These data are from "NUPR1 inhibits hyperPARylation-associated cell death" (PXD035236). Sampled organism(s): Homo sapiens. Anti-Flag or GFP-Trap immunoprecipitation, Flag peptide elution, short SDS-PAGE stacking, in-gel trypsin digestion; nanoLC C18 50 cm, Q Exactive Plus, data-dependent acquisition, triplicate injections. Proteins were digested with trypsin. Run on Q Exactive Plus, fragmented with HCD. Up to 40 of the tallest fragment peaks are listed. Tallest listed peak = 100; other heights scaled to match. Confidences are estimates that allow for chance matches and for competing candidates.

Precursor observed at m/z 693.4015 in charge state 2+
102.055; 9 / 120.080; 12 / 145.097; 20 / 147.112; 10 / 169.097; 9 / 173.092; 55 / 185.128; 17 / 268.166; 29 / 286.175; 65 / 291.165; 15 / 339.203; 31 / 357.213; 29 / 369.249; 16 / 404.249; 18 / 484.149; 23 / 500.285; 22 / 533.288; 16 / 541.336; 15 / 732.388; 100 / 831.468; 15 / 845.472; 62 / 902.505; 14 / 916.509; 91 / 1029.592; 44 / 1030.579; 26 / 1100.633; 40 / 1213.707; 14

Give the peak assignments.
102.06: E immonium, 145.10: a2, 147.11: y1, 173.09: b2, 185.13: internal AL, 268.17: b3-18, 286.18: b3, 291.17: y3, 339.20: b4-18, 357.21: b4, 369.25: internal ALAL, 404.25: y4, 533.29: y5, 541.34: b6, 732.39: y7, 845.47: y8, 916.51: y9, 1029.59: y10, 1100.63: y11, 1213.71: y12

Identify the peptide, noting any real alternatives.
TALALAIAQELGSK
Confidence: high
Alternative assignments: none